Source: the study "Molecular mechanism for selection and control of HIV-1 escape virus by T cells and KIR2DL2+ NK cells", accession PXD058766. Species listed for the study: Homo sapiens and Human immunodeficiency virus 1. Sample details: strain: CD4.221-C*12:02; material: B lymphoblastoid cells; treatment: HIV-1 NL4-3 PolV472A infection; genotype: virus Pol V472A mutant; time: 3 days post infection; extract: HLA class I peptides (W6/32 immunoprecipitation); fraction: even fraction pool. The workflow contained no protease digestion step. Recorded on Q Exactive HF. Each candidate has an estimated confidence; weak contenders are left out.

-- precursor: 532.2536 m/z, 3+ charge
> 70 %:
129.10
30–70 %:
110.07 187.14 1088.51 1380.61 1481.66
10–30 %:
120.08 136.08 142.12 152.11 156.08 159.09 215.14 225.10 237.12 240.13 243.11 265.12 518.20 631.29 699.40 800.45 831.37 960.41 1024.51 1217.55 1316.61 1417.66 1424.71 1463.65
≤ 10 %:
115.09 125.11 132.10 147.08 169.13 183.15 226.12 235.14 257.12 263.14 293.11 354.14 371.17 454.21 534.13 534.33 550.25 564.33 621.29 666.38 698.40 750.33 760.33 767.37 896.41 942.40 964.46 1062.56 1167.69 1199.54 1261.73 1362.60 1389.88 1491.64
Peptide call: LTYEKEAELM[Oxidation]QSH
How sure: firm, 99%
Mods: oxidation on M10
Chemical formula: C68H107N17O25S
Calculated mass: 1593.7345 Da
Explained intensity: 60%
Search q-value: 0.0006
From protein: Zinc finger protein Helios (IKZF2, Q9UKS7)
Neutral mass: 1593.739 Da
Residues the ladder does not order: none
Ion assignments: 156.08 is y1; 243.11 is y2; 371.17 is y3; 518.20 is y4; 631.29 is y5; 760.33 is y6; 831.37 is y7; 960.41 is y8; 1088.51 is y9; 1217.55 is y10; 1380.61 is y11; 1481.66 is y12; 215.14 is b2; 964.46 is b8; 225.10 is y2-18; 354.14 is y3-17; 454.21 is y4-64; 767.37 is y7-64; 896.41 is y8-64; 942.40 is y8-18; 1024.51 is y9-64; 1199.54 is y10-18; 1316.61 is y11-64; 1362.60 is y11-18; 1417.66 is y12-64; 1463.65 is y12-18; 187.14 is a2; 237.12 is int(TY-28); 265.12 is int(TY); 293.11 is int(YE); 550.25 is int(YEKE); 110.07 is H immonium; 136.08 is Y immonium